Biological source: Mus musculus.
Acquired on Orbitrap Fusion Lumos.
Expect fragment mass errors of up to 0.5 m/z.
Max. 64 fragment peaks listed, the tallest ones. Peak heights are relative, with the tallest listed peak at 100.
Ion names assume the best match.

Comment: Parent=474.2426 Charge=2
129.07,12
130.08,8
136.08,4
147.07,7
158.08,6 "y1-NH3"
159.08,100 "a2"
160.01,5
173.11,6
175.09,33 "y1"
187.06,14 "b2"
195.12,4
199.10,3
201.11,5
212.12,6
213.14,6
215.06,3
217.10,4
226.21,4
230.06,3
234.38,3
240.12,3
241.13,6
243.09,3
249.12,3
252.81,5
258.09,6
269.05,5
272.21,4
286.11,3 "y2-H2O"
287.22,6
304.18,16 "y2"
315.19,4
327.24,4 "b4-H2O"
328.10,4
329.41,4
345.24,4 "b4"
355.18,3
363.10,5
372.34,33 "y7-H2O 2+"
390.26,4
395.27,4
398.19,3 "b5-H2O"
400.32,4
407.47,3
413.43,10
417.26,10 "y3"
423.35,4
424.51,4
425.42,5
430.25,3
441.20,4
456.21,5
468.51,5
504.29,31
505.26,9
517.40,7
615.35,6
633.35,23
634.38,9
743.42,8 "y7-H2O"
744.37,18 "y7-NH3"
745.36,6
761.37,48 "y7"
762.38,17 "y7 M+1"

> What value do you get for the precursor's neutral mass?
Take the m/z, subtract 1.00728, multiply what remains by 2, and you get 946.471 Da.

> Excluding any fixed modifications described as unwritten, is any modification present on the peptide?
None.

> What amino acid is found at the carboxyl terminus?
R, that is, arginine.

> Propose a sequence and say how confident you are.
SVSAADIER (85%)

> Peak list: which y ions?
y1, y2, y3 and y7.

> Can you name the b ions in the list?
b2 and b4.

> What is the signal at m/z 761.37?
The identity of the m/z 761.37 peak is y7: the last 7 residues (SAADIER), charge 1+.

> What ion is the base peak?
m/z: 159.08 | Ion: a2 | Description: the first 2 residues (SV), charge 1+, minus CO